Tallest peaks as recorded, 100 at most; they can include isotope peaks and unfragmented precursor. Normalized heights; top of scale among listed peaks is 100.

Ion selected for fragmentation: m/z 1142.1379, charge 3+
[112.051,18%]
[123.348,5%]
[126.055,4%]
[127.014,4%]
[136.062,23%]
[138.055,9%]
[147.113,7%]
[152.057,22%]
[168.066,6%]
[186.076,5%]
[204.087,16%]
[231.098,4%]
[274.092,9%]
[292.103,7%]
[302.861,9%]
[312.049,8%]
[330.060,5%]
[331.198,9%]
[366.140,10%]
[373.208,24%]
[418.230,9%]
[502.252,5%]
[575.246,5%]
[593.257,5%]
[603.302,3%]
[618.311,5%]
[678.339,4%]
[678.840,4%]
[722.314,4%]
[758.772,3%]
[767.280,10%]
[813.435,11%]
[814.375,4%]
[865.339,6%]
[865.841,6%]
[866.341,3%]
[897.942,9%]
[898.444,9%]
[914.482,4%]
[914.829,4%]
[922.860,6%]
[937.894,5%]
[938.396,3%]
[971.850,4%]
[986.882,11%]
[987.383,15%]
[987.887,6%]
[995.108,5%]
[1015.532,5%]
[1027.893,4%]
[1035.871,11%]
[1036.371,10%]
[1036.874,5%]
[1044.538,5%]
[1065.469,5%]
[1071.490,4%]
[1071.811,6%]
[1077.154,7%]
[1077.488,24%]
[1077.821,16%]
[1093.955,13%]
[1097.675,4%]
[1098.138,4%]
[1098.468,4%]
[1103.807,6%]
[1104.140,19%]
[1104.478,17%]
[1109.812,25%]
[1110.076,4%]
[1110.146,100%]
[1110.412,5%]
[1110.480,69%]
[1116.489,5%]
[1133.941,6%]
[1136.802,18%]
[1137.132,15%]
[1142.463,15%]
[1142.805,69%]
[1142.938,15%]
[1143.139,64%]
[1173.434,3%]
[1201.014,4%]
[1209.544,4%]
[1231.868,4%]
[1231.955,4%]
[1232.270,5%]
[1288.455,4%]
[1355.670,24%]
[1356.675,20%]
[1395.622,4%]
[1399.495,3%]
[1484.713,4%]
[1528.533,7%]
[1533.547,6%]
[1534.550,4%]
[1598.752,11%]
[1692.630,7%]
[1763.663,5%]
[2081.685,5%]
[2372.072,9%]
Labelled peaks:
y1	147.113
y3	373.208
y4	502.252
y5	603.302
y7	813.435
y8	914.482
y9	1015.532
y12	1355.670
y12^2	678.339
y13	1484.713
y14	1598.752
y16^2	897.942
b2	231.098
y12^2 iso1	678.840
y16^2 iso1	898.444
y12 iso1	1356.675
Peptide matches:
- TEDERVT(+79.97)NHEDGS(+79.97)PVNEPNETTPLTEPEK (0.65)
- T(+79.97)EDERVTNHEDGS(+79.97)PVNEPNETTPLTEPEK (0.30)
From protein: Neural cell adhesion molecule 2 (NCAM2, O15394)
Residues: 774-802
Taxon: Homo sapiens

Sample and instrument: The sample was sourced from Homo sapiens. Protein digestion was performed with trypsin. The instrument was Q Exactive HF, and the fragmentation method was HCD.